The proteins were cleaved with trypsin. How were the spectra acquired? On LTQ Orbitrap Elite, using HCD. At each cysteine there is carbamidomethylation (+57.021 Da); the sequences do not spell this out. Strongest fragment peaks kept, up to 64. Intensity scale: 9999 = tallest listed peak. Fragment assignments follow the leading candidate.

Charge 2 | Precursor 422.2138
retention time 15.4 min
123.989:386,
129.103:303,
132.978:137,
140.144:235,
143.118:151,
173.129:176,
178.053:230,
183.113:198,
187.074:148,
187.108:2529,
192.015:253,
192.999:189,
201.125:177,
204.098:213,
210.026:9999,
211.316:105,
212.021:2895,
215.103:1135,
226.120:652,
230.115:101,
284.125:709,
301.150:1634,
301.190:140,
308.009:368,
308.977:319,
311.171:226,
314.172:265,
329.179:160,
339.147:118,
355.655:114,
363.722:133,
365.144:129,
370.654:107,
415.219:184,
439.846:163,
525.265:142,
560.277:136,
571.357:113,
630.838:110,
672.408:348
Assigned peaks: 187.108 = a2; 301.150 = y3; 215.103 = b2; 284.125 = y3-NH3; 314.172 = b3; 204.098 = y2; 415.219 = b4; 187.074 = y2-NH3; 525.265 = b5-H2O
Best match: DVVTQPQG
Match confidence: probable, 95%
Other contenders: none found
Calculated mass: 842.4134 Da | Explained intensity: 27% | Bonds covered: 5 of 7 | Measured neutral mass: 842.413 Da | Order not shown by the fragments: D1-V2, Q7-G8